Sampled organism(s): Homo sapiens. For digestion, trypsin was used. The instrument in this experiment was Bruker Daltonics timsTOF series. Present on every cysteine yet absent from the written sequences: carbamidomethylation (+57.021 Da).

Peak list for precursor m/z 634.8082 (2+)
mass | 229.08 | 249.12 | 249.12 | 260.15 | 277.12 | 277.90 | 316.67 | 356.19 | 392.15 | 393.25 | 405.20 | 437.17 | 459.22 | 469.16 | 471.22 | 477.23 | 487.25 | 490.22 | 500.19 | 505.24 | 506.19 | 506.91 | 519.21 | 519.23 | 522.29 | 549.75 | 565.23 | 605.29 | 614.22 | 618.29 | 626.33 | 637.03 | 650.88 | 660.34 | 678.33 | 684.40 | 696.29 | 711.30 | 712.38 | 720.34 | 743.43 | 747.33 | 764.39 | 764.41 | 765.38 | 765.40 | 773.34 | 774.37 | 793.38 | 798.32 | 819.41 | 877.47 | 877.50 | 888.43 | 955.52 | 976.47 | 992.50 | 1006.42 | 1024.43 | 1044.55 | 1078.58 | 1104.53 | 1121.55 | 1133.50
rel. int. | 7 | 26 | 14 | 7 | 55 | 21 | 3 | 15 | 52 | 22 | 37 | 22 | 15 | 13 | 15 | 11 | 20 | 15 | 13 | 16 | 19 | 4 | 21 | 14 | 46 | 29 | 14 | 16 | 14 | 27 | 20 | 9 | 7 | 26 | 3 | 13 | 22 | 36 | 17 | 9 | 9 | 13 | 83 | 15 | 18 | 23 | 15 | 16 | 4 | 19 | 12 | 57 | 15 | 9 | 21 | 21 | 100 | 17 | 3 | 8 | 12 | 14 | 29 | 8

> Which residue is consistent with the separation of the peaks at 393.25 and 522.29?
gap=129.04; residue=glutamate (E); residue mass=129.04

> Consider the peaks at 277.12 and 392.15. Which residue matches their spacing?
The distance between the peaks is 115.03, which fits the residue mass of aspartate (D), 115.03.

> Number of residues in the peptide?
Number of residues: 10.

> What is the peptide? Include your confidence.
FEDINQEFVK
P(correct): 0.99
Competing matches: none

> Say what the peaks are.
393.25 y3+ | 522.29 y4+ | 764.39 y6+ | 877.47 y7+ | 992.50 y8+ | 1121.55 y9+ | 277.12 b2+ | 392.15 b3+ | 747.33 b6+ | 316.67 y5-H2O++ | 1104.53 y9-NH3+ | 1006.42 b8-NH3+ | 249.12 a2+ | 471.22 int(DINQ)

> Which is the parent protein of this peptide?
Uveal autoantigen with coiled-coil domains and ankyrin repeats (UACA, Q9BZF9), residues 890 to 899.

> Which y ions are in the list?
y3, y4, y6, y7, y8 and y9.